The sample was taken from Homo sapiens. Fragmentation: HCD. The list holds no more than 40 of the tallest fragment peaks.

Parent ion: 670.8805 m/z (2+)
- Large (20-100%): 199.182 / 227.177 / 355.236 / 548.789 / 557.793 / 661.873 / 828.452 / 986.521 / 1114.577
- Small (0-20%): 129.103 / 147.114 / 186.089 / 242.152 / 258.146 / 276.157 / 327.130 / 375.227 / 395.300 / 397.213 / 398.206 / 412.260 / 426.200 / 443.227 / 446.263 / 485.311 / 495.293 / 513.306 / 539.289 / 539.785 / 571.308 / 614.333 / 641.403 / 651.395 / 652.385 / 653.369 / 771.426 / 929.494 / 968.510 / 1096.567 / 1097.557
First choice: LLQGTGVPEAVEK
Certainty: 99%
PTMs: none
Formula: C59H101N15O20
Monoisotopic mass: 1339.7347 Da
Mass error: +8.7 ppm
Bond coverage: 10 of 12
Neutral mass: 1339.746 Da
Stretches of unproven order: V7-E9
What each peak is: 986.521 = y10 | 548.789 = y11-H2O++ | 199.182 = a2 | 828.452 = y8 | 557.793 = y11++ | 227.177 = b2 | 355.236 = b3 | 661.873 = parent-H2O++ | 1114.577 = y11 | 929.494 = y9 | 276.157 = y2 | 1097.557 = y11-NH3 | 513.306 = b5 | 242.152 = LQ internal | 614.333 = y12++ | 771.426 = y7 | 968.510 = y10-H2O | 412.260 = b4 | 446.263 = y4 | 129.103 = y1-H2O | 186.089 = QG internal | 147.114 = y1 | 495.293 = b5-H2O | 375.227 = y3 | 258.146 = y2-H2O | 1096.567 = y11-H2O | 485.311 = a5 | 397.213 = VPEA internal